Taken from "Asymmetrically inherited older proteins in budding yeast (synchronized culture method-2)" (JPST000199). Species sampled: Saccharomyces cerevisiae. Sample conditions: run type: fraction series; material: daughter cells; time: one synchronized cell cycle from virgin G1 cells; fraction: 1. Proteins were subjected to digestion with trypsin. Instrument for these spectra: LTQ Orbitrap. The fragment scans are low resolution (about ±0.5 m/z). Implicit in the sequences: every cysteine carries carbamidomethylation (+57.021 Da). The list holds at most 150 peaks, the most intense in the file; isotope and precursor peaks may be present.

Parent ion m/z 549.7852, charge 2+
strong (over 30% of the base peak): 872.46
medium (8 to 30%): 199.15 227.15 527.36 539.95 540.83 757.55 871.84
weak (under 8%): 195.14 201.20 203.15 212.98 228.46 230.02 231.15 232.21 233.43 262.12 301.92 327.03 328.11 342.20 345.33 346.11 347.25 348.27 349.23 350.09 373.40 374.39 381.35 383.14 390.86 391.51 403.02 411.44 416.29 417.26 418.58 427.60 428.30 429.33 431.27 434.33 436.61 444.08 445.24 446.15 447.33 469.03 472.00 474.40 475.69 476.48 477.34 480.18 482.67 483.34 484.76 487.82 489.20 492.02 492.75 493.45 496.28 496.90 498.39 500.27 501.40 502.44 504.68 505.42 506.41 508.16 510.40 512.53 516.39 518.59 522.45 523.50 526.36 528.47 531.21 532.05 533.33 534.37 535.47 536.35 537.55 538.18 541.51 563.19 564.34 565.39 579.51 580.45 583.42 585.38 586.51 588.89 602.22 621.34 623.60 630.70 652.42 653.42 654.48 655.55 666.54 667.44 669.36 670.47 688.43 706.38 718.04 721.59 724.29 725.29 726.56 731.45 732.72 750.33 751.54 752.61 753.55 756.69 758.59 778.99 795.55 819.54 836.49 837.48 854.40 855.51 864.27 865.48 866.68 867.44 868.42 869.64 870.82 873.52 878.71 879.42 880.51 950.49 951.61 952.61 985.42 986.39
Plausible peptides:
1. IIDSSSDLDK[Label:13C(6)] - firm, 99%
Modified residues: a heavy SILAC label on K10
Molecular formula: C39[13C]6H77N11O20
Intensity explained: 52%
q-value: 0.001
Protein's organism: Saccharomyces cerevisiae
Interpreted peaks:
199.15 → a2
227.15 → b2
342.20 → b3
429.33 → b4
540.83 → parent-H2O++
583.42 → y5
652.42 → y6-H2O
653.42 → y6-NH3
654.48 → y6-NH3 iso1
670.47 → y6
757.55 → y7
758.59 → y7 iso1
854.40 → y8-H2O
855.51 → y8-H2O iso1
872.46 → y8
873.52 → y8 iso1
985.42 → y9
986.39 → y9 iso1